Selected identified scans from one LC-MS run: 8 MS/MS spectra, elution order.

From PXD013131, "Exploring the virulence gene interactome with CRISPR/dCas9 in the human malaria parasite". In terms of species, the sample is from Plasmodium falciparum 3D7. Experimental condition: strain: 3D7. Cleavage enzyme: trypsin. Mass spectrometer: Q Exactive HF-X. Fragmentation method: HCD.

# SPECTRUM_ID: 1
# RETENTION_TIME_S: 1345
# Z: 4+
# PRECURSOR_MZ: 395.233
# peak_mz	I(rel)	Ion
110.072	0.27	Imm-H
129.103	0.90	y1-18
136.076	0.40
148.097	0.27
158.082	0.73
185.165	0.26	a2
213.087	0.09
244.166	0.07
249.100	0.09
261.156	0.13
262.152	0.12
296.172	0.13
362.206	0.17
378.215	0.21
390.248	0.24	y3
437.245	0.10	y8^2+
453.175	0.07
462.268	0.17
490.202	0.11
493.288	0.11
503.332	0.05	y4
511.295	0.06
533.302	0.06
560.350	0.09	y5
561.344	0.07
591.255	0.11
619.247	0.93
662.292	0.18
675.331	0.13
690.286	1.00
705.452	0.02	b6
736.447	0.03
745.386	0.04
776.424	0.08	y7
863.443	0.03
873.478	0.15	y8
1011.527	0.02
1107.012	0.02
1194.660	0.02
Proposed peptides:
  VLKQVHPDTGISRK (confidence 0.90)
Modified residues: none
Calculated mass: 1576.9049 Da
Intensity explained: 28%
Bond coverage: 5 of 13
From protein: Histone H2B (PF3D7_1105100, Q8IIV1)
Neutral mass: 1576.903 Da

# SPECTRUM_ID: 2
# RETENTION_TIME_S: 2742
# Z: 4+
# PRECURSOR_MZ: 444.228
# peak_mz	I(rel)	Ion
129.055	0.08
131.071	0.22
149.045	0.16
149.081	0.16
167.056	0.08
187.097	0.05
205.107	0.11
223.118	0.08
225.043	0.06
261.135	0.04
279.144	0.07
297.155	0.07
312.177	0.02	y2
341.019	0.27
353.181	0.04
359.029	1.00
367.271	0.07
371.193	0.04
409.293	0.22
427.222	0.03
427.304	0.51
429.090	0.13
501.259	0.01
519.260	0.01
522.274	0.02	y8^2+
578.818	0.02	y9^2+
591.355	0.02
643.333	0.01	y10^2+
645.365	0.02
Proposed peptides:
  STNSVELFAERVEHR (confidence 0.90)
Modified residues: none
Calculated mass: 1772.8806 Da
Intensity explained: 2%
Bond coverage: 4 of 14
From protein: 40S ribosomal protein S3 (PF3D7_1465900, Q8IKH8)
Neutral mass: 1772.883 Da

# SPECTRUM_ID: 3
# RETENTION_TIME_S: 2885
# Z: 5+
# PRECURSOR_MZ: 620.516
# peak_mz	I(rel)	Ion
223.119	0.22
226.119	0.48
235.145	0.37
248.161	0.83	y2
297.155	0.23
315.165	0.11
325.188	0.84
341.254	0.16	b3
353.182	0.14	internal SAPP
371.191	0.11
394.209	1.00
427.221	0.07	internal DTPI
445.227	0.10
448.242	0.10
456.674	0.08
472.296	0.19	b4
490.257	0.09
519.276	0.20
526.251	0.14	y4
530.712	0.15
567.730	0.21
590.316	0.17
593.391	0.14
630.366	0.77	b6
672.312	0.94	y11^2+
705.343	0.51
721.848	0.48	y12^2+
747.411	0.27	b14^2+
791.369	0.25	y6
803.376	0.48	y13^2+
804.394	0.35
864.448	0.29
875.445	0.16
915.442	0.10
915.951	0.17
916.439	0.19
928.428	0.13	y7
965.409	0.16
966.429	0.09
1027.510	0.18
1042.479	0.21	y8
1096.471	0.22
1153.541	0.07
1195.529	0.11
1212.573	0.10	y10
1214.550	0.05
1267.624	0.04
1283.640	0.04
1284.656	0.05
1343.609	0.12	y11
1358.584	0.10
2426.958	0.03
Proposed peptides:
  KVIMSAPPKDDTPIYVMGINHHQYDTK (confidence 0.90)
Modified residues: none
Calculated mass: 3097.5365 Da
Intensity explained: 41%
Bond coverage: 12 of 26
From protein: Glyceraldehyde-3-phosphate dehydrogenase (PF3D7_1462800, Q8IKK7)
Neutral mass: 3097.544 Da

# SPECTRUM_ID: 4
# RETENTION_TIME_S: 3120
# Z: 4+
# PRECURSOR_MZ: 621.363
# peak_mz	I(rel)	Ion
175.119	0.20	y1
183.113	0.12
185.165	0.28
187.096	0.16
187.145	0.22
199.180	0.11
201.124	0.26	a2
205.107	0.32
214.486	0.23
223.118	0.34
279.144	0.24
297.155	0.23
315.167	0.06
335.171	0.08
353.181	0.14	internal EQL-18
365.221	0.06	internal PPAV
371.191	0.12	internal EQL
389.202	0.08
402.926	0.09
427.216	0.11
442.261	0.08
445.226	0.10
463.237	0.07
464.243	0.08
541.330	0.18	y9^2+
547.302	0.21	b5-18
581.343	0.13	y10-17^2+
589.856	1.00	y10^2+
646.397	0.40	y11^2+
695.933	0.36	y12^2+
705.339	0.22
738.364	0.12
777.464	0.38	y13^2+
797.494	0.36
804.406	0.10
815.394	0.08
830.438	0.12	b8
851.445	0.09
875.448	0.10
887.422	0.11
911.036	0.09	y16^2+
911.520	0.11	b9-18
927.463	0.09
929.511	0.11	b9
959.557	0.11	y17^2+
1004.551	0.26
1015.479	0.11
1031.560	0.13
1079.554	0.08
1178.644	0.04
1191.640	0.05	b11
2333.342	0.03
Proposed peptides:
  EVAKHPPAVYVLPPAREQLVLR (confidence 0.90)
Modified residues: none
Calculated mass: 2481.4220 Da
Intensity explained: 45%
Bond coverage: 9 of 21
Neutral mass: 2481.423 Da

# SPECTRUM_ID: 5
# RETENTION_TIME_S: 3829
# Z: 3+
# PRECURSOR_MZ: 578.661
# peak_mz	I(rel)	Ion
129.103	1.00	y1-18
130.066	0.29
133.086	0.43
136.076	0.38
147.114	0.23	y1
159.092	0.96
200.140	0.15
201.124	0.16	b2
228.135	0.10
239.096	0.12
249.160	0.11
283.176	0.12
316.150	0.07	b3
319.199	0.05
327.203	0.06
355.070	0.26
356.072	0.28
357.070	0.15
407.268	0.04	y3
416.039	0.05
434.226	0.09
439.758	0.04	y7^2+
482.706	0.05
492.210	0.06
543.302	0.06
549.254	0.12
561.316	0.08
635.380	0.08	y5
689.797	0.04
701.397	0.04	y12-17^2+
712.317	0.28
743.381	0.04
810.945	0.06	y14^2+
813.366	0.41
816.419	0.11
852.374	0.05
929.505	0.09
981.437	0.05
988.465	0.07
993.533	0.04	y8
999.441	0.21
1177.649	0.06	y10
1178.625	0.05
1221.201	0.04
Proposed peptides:
  LSDLKAIDDKIDLFK (confidence 0.90)
Modified residues: none
Calculated mass: 1732.9611 Da
Intensity explained: 25%
Bond coverage: 9 of 14
From protein: Merozoite surface protein 1 (MSP1, Q8I0U8)
Neutral mass: 1732.961 Da

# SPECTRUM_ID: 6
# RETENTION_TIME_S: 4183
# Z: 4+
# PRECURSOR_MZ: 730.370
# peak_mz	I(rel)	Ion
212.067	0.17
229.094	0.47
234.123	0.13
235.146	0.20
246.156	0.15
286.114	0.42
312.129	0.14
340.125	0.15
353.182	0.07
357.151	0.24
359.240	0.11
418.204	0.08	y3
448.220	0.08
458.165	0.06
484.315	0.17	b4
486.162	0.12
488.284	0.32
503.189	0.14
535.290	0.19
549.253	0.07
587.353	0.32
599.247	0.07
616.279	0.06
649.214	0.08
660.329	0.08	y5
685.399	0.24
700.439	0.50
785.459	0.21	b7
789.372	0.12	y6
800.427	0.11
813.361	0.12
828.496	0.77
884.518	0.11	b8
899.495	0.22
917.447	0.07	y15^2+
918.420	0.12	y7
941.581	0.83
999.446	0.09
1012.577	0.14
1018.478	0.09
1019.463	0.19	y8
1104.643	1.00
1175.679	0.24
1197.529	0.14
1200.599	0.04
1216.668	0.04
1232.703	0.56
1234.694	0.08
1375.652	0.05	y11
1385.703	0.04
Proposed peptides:
  KEILPFGVSNSELEDKLTEEELNER (confidence 0.90)
Modified residues: none
Calculated mass: 2917.4557 Da
Intensity explained: 12%
Bond coverage: 10 of 24
From protein: Plasmodium RESA N-terminal domain-containing protein (PF3D7_0801000, Q8IAK9)
Neutral mass: 2917.451 Da

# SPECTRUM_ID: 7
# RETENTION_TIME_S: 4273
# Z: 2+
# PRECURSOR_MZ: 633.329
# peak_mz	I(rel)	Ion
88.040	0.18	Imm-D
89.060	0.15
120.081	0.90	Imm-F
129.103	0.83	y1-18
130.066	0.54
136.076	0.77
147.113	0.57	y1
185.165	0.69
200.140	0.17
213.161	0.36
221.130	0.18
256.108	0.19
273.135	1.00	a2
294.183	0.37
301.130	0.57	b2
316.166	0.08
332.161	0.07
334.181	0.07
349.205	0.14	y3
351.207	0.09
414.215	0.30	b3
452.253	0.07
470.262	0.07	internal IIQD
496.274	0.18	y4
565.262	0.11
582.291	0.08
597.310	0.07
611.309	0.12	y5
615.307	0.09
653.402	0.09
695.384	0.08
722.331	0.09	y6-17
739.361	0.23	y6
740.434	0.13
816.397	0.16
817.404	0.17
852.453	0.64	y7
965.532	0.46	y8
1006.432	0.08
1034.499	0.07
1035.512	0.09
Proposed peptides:
  NWIIQDFTTK (confidence 0.99)
Modified residues: none
Calculated mass: 1264.6452 Da
Intensity explained: 56%
Bond coverage: 7 of 9
From protein: Transcription factor 25, putative (PF3D7_0506800, Q8I434)
Neutral mass: 1264.643 Da

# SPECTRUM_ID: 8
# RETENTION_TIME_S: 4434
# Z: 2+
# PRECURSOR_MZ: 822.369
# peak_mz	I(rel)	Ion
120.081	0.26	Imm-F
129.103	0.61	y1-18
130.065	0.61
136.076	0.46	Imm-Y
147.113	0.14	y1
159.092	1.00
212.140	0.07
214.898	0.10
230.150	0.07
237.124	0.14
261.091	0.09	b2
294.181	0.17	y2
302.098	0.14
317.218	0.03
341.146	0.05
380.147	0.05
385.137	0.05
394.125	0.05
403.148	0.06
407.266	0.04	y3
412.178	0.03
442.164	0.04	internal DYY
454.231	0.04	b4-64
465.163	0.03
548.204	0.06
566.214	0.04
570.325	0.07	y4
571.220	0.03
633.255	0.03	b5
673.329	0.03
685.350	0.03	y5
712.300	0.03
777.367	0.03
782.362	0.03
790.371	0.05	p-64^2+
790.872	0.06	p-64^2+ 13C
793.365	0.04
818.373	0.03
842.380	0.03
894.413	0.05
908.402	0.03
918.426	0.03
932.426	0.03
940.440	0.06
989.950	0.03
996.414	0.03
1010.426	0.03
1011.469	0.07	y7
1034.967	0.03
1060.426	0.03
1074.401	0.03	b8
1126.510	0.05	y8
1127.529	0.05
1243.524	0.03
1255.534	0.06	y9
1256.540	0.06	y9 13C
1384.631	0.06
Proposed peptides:
  [Acetyl]-AM[Oxidation]KEDYYDYLFK (confidence 0.99)
Modified residues: acetylation on the N-terminus and oxidation on M2
Calculated mass: 1642.7225 Da
Intensity explained: 42%
Bond coverage: 9 of 11
From protein: Ras-related protein Rab-11A (PF3D7_1320600, Q76NM4)
Neutral mass: 1642.723 Da